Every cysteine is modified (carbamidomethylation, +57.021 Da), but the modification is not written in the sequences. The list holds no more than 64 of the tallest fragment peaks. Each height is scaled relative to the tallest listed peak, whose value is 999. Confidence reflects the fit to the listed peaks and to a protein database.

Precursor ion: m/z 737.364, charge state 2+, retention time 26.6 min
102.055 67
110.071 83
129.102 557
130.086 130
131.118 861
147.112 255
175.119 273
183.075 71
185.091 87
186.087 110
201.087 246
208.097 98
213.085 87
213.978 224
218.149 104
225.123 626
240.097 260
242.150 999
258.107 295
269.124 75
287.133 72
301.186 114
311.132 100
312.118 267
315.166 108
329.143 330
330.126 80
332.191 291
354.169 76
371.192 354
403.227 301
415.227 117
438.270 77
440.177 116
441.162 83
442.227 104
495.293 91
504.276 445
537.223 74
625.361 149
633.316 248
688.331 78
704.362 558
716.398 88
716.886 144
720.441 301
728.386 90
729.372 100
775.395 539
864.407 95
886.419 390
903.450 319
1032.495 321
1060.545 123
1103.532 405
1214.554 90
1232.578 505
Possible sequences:
- LQEAEQAAETANAK (99%)
Elemental formula: C60H100N18O25; Calculated monoisotopic mass: 1472.7107 Da; Share of listed intensity explained: 73%; Bond coverage: 12 of 13; Observed mass: 1472.713 Da; Residues the ladder does not order: L1-Q2
Peak annotations:
mz,ion
102.055,imm(E)
129.102,y1-H2O
130.086,y1-NH3
147.112,y1
183.075,internal EA-H2O
186.087,internal AN
201.087,internal EA
218.149,y2
225.123,b2-NH3
240.097,internal QE-H2O
242.150,b2
258.107,internal QE
269.124,internal TAN-H2O
287.133,internal TAN
311.132,internal QEA-H2O
312.118,internal EAE-H2O
315.166,y3-NH3
329.143,internal QEA
330.126,internal EAE
332.191,y3
354.169,b3-NH3
371.192,b3
403.227,y4
442.227,b4
504.276,y5
633.316,y6
704.362,y7
775.395,y8
886.419,y9-NH3
903.450,y9
1032.495,y10
1103.532,y11
1214.554,y12-H2O
1232.578,y12

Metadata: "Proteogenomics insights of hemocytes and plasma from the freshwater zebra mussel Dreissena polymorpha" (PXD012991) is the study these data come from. Organism(s): Dreissena polymorpha. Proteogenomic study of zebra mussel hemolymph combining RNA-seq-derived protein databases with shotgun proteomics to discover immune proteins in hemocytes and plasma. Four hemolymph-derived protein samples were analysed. Digest: trypsin. MS instrument: Q Exactive.